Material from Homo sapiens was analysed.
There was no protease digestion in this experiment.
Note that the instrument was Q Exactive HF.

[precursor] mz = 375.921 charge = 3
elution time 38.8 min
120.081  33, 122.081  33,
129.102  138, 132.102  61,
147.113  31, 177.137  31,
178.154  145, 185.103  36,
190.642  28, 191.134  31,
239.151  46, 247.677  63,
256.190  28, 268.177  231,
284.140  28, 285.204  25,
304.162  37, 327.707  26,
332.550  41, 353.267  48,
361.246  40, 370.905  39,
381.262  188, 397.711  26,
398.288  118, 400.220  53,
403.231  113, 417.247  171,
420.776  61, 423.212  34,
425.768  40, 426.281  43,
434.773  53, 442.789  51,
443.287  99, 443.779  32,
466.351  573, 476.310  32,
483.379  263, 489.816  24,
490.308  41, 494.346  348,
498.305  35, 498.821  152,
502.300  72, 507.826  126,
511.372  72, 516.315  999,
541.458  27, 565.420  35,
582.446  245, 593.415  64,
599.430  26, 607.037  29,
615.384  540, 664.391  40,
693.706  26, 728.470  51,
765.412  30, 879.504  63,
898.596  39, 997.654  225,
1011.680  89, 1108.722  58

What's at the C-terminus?
Leucine or isoleucine, symbol L/I.

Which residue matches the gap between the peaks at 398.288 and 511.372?
For a gap of 113.084, the match is leucine or isoleucine (L/I), with residue mass 113.084.

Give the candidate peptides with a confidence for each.
KRLLVVREL
Estimated probability: 0.99
Competing matches: none

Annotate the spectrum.
132.102: y1, 190.642: b3-18^2, 191.134: b3-17^2, 247.677: b4-17^2, 256.190: b4^2, 268.177: b2-17, 285.204: b2, 381.262: b3-17, 398.288: b3, 400.220: y3-17, 417.247: y3, 483.379: a4, 494.346: b4-17, 498.305: y4-18, 511.372: b4, 516.315: y4, 593.415: b5-17, 615.384: y5, 728.470: y6, 997.654: y8

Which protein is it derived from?
Elongator complex protein 1 (ELP1, O95163), residues 1136 to 1144.

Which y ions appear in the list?
y1, y3, y4, y5, y6 and y8.

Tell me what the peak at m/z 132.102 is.
m/z 132.102 is assigned as y1, that is, the last residue (L), charge 1+.